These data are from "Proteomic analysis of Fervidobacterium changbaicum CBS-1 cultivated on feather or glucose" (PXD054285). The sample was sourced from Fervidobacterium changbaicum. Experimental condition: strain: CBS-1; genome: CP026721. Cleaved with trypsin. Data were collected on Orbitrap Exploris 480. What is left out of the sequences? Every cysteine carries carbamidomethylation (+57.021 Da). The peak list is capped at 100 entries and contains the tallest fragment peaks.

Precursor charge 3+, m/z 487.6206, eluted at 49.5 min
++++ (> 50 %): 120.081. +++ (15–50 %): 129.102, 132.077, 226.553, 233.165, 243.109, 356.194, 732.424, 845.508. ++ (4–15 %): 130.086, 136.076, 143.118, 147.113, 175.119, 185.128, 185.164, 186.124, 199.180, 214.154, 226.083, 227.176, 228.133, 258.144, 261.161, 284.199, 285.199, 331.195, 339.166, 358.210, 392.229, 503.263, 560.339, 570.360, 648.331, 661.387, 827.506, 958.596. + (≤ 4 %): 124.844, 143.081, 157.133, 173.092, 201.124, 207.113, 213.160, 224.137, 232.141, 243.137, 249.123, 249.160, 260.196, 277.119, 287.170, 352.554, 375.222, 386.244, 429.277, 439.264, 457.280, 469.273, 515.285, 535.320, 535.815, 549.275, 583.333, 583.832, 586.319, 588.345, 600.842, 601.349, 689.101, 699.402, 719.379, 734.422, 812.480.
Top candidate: FINQIIATGKVEK - near certain
Mass error: +0.1 ppm; Bond coverage: 8 of 12; Source protein: PDZ domain-containing protein (CBS1_03955, A0ABX5QR70); Position in protein: 247-259; Observed mass: 1459.840 Da; Residues whose order the peaks leave open: F1-I2, N3-Q4, G9-K10, V11-E12
Peak annotations: {"y1": 147.113, "y3": 375.222, "y5": 560.339, "y6": 661.387, "y6²⁺": 331.195, "y7": 732.424, "y8": 845.508, "y9": 958.596, "y11²⁺": 600.842, "b2": 261.161, "b4": 503.263, "y1-H2O": 129.102, "y1-NH3": 130.086, "y2-H2O": 258.144, "y7-NH3²⁺": 358.210, "y8-H2O": 827.506, "y10-NH3²⁺": 535.320, "a2": 233.165, "internal-IA-CO": 157.133, "internal-AT": 173.092, "internal-IA": 185.128, "internal-GK": 186.124, "internal-II-CO": 199.180, "internal-II": 227.176, "internal-IN": 228.133, "internal-NQ": 243.109, "internal-TGK": 287.170, "internal-INQ": 356.194, "internal-INQI": 469.273, "imm(F)": 120.081, "y11²⁺ iso1": 601.349}